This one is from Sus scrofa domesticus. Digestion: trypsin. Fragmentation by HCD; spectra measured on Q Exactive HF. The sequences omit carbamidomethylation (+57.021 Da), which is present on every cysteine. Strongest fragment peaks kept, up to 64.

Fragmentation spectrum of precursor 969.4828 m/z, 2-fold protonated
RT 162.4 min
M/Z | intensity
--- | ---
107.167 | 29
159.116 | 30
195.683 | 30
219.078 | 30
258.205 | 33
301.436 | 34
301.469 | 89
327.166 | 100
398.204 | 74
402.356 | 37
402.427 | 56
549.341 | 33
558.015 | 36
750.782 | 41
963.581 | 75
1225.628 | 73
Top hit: (ac)-AAAAAVSEPWPELDLAER
Chance of being right: 60%
Alternative assignments: anything else (40%)
Annotated peaks:
mz,ion
1225.628,y10+
327.166,b4+
398.204,b5+ +A